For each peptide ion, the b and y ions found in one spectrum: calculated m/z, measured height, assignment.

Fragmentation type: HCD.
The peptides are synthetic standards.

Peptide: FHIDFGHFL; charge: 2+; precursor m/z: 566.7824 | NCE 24
279.170   24 "y2"
285.135   100 "b2"
398.219   25 "b3"
416.229   5 "y3"
427.701   61 "b7(2+)"
473.251   5 "y4"
493.248   52 "y8(2+)"
501.235   57 "b8(2+)"
513.246   12 "b4"
620.319   14 "y5"
660.314   3 "b5"
717.336   14 "b6"
735.346   31 "y6"
848.430   78 "y7"
854.394   22 "b7"

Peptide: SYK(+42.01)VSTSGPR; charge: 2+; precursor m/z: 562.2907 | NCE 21
251.103   16 "b2"
272.172   3 "y2"
329.193   13 "y3"
416.225   9 "y4"
421.208   78 "b3"
437.243   84 "y8(2+)"
517.273   13 "y5"
518.775   9 "y9(2+)"
520.277   28 "b4"
604.305   89 "y6"
607.309   5 "b5"
703.373   100 "y7"
795.388   2 "b7"
873.479   49 "y8"

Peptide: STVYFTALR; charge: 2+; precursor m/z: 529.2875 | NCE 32
175.119   15 "y1"
189.087   22 "b2"
288.155   7 "b3"
288.203   6 "y2"
359.240   6 "y3"
460.288   27 "y4"
607.356   66 "y5"
770.420   100 "y6"
869.488   39 "y7"

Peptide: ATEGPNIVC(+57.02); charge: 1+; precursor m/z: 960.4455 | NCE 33
173.092   13 "b2"
179.048   28 "y1"
278.117   30 "y2"
359.156   13 "b4"
391.201   11 "y3"
570.252   55 "b6"
602.297   43 "y5"
659.318   24 "y6"
683.336   100 "b7"
782.404   23 "b8"

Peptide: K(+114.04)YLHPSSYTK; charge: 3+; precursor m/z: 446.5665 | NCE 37
136.074   37 "Y immonium"
147.113   27 "y1"
248.160   27 "y2"
341.674   36 "y6(2+)"
406.208   2 "b2"
410.203   18 "y7(2+)"
411.224   12 "y3"
466.745   4 "y8(2+)"
498.256   20 "y4"
519.293   5 "b3"
548.277   7 "y9(2+)"
585.288   49 "y5"
656.351   3 "b4"
682.341   100 "y6"
819.400   10 "y7"
932.484   4 "y8"
1095.547   3 "y9"

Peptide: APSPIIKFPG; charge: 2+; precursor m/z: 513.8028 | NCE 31
169.097   43 "b2"
173.092   66 "y2"
256.129   38 "b3"
320.160   19 "y3"
337.715   2 "y6(2+)"
353.182   2 "b4"
386.242   100 "y7(2+)"
429.758   20 "y8(2+)"
448.255   18 "y4"
466.266   4 "b5"
476.287   2 "b9(2+)"
478.284   36 "y9(2+)"
561.340   23 "y5"
579.350   4 "b6"
674.424   11 "y6"
707.445   5 "b7"
771.476   37 "y7"
854.513   13 "b8"
858.508   21 "y8"
955.561   1 "y9"

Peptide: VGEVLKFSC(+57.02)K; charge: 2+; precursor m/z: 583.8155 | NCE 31
147.113   21 "y1"
157.097   26 "b2"
286.140   82 "b3"
307.143   19 "y2"
385.208   20 "b4"
391.715   4 "y6(2+)"
394.175   20 "y3"
441.249   17 "y7(2+)"
505.771   22 "y8(2+)"
534.281   100 "y9(2+)"
541.244   42 "y4"
669.339   61 "y5"
773.456   5 "b7"
782.423   70 "y6"
881.491   34 "y7"
1010.534   6 "y8"
1067.555   30 "y9"

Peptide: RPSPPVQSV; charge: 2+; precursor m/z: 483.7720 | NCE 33
118.086   25 "y1"
205.118   57 "y2"
219.627   19 "b4(2+)"
254.161   21 "b2"
268.153   32 "b5(2+)"
317.687   3 "b6(2+)"
333.177   5 "y3"
341.193   11 "b3"
381.716   2 "b7(2+)"
425.233   4 "b8(2+)"
438.246   19 "b4"
535.299   2 "b5"
626.351   4 "y6"
634.367   100 "b6"
762.426   60 "b7"
849.458   12 "b8"

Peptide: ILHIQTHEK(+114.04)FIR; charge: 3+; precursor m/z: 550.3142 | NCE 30
175.119   9 "y1"
227.175   7 "b2"
288.203   2 "y2"
364.234   21 "b3"
422.245   2 "b7(2+)"
435.271   5 "y3"
472.259   9 "y6(2+)"
477.318   2 "b4"
522.783   9 "y7(2+)"
586.812   14 "y8(2+)"
607.836   2 "b9(2+)"
643.354   64 "y9(2+)"
677.409   10 "y4"
706.425   2 "b6"
711.884   100 "y10(2+)"
768.426   16 "y11(2+)"
806.452   16 "y5"
943.511   5 "y6"
1044.558   9 "y7"
1172.617   10 "y8"
1285.701   2 "y9"

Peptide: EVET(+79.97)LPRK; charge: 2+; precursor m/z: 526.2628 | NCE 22
147.113   12 "y1"
229.118   20 "b2"
347.686   5 "y5(2+)"
358.161   11 "b3"
400.267   100 "y3"
412.207   33 "y6(2+)"
461.742   12 "y7(2+)"
513.351   38 "y4"
539.175   10 "b4"
652.259   9 "b5"
694.365   9 "y5"
823.407   29 "y6"
905.413   11 "b7"

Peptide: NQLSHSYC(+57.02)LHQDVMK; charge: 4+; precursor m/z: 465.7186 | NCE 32
147.113   47 "y1"
243.109   14 "b2"
278.153   21 "y2"
310.657   2 "y5(2+)"
356.193   2 "b3"
377.222   18 "y3"
379.187   26 "y6(2+)"
435.729   23 "y7(2+)"
473.217   35 "y11(3+)"
492.249   13 "y4"
502.227   100 "y12(3+)"
515.744   30 "y8(2+)"
528.240   4 "b13(3+)"
539.922   24 "y13(3+)"
597.276   12 "y9(2+)"
620.307   27 "y5"
640.792   44 "y10(2+)"
709.321   15 "y11(2+)"
742.323   3 "b12(2+)"
752.837   12 "y12(2+)"
757.366   37 "y6"
870.450   12 "y7"
1030.481   4 "y8"
1280.576   3 "y10"